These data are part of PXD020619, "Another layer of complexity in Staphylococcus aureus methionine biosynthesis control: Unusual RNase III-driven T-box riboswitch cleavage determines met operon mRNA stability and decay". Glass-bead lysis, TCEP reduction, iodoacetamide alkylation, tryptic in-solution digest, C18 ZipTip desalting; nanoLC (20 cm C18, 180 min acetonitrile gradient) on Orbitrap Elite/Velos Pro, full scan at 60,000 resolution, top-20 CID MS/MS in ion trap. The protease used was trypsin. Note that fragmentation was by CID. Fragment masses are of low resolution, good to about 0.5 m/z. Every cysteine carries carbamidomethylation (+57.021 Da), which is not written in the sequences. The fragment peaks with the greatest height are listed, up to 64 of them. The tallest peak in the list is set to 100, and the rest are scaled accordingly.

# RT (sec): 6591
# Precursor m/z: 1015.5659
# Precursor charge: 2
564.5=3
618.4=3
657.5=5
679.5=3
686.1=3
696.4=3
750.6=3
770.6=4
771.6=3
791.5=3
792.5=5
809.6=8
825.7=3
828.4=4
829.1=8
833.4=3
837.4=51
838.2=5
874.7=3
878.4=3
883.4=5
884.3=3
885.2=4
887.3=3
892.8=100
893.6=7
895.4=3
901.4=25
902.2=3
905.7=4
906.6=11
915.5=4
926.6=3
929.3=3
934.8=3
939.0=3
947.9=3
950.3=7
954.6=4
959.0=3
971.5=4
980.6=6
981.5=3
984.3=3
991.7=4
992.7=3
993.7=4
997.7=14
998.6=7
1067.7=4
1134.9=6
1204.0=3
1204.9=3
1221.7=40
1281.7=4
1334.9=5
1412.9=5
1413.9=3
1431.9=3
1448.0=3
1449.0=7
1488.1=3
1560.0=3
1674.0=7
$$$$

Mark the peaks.
b5-H2O: 564.5
y5: 657.5
b6-NH3: 679.5
b6: 696.4
y6: 770.6
b7-H2O: 791.5
b7-NH3: 792.5
b7: 809.6
y14(2+): 837.4
y15-H2O(2+): 892.8
y15(2+): 901.4
y7: 906.6
b9-H2O: 991.7
y9: 1134.9
y10-NH3: 1204.9
y10: 1221.7
y11: 1334.9
y12-NH3: 1431.9
y12: 1449.0
y13-NH3: 1560.0
y14: 1674.0

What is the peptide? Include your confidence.
LDQPQNISIDK[+8.0142]INQFLK[+8.0142]
ID confidence: 99%

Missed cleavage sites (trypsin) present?
It has none.